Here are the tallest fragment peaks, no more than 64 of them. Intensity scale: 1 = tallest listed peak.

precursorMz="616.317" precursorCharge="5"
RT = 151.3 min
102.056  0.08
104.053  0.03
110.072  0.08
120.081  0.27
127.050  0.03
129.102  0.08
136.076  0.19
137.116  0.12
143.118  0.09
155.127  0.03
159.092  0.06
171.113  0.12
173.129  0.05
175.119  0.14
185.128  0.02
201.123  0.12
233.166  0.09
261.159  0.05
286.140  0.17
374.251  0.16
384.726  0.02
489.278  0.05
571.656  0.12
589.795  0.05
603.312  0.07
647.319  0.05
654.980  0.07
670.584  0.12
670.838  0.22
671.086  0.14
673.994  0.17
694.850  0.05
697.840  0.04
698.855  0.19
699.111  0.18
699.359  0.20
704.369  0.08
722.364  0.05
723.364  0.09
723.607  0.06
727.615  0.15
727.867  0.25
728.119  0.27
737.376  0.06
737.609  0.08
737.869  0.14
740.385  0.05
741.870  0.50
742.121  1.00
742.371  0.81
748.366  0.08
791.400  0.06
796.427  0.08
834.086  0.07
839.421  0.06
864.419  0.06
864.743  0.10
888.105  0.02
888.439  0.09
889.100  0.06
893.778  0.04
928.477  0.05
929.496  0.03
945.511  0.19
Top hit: LGDLYEEEMRELRRQVDQLTNDKAR
How sure: near certain, 99%
Competing matches: none found
Mods: none
Formula: C128H213N41O45S
Matched intensity: 19%
Bonds covered: 10 of 24
Protein match: Vimentin (VIM, P08670)
Residues: 146-170
Precursor neutral mass: 3076.549 Da
Peaks accounted for:
ion	m/z
immonium E	102.06
immonium M	104.05
immonium Y	136.08
a2	143.12
b2	171.11
y1	175.12
b3	286.14
y3	374.25
y4	489.28
y14³⁺	571.66
y6	704.37
y20³⁺	839.42
y21³⁺	893.78
y8-NH3	928.48
y8	945.51

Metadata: Source species: Homo sapiens. Conditions of this sample: material: FFPE prostate tissue; extract: whole cell protein extract; method: super-SILAC spike-in, SAX fractionation, Q Exactive. Enzymatic digestion was performed using trypsin. Fragmentation method: HCD.